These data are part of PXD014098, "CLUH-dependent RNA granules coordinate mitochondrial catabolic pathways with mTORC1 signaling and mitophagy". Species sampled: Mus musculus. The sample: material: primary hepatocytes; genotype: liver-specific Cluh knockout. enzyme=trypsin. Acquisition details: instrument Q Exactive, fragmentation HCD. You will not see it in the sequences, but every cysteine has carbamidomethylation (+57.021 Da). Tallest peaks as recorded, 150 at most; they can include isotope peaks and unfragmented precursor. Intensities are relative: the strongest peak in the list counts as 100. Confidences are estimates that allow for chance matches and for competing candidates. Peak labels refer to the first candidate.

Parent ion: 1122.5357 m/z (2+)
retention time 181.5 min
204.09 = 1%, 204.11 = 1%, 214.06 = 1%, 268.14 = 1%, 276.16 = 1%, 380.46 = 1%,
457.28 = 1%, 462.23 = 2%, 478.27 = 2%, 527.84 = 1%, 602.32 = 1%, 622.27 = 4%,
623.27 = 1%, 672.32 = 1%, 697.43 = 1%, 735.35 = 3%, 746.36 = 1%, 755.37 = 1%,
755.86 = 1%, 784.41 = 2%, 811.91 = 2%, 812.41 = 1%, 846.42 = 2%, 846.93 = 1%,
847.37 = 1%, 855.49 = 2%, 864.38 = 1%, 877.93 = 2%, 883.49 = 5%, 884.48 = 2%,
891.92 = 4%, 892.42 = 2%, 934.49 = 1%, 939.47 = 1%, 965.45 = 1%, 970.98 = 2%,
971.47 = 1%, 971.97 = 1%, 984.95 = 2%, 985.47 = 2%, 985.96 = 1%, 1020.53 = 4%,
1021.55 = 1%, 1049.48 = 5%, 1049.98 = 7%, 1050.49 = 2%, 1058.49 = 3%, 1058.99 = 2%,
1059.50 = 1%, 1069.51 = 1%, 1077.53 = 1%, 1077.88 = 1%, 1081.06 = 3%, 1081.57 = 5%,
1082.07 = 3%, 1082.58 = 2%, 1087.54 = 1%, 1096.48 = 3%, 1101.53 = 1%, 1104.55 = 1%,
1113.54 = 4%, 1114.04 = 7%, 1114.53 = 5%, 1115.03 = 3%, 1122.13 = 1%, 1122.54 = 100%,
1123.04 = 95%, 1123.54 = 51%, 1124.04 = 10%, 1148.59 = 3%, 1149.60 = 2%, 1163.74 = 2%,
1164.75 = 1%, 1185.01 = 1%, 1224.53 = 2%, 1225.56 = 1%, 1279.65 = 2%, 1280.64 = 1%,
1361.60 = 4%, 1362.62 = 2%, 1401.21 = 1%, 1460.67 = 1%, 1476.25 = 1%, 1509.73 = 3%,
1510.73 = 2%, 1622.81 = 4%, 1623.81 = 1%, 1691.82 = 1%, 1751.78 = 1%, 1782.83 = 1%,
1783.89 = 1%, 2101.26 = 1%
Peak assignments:
m/z 276.16: y2 +EK
m/z 462.23: y3 +W
m/z 622.27: y4 +C
m/z 735.35: y5 +L
m/z 864.38: y6 +E
m/z 965.45: y7 +T
m/z 1096.48: y8 +M
m/z 1224.53: y9 +Q
m/z 1361.60: y10 +H
m/z 1460.67: y11 +V
m/z 268.14: b2 +[-17.0265]-QR
m/z 784.41: b6
m/z 883.49: b7 +V
m/z 1020.53: b8 +H
m/z 1148.59: b9 +Q
m/z 1279.65: b10 +M
m/z 1509.73: b12 +TE
m/z 755.37: b12++
m/z 1622.81: b13 +L
m/z 811.91: b13++
m/z 1782.83: b14 +C
m/z 891.92: b14++
m/z 984.95: b15++ +W
m/z 1049.48: b16++ +E
m/z 847.37: y6-NH3
m/z 746.36: b12-H2O++
m/z 855.49: a7
m/z 1113.54: precursor-H2O++
m/z 1114.04: precursor-NH3++
m/z 1122.54: precursor++
m/z 623.27: y4 iso1
m/z 755.86: b12++ iso1
m/z 812.41: b13++ iso1
m/z 892.42: b14++ iso1
m/z 1049.98: b16++ iso1
m/z 1050.49: b16++ iso2
m/z 1114.53: precursor-NH3++ iso1
m/z 1123.04: precursor++ iso1
m/z 1123.54: precursor++ iso2
m/z 1124.04: precursor++ iso3
m/z 1149.60: b9 iso1
m/z 1280.64: b10 iso1
m/z 1510.73: b12 iso1
m/z 1623.81: b13 iso1
Likeliest peptide: [-17.0265]-QRFQQLVHQMTELCWEK (0.99)
Molecular formula: C99H150N28O28S2
Error: -2.1 ppm
Protein match: Mitochondrial import inner membrane translocase subunit Tim8 A (Timm8a1, Q9WVA2)
Location: 30-46
Organism: Mus musculus
Observed mass: 2243.057 Da
Order not shown by the fragments: Q1-R2, F3-L6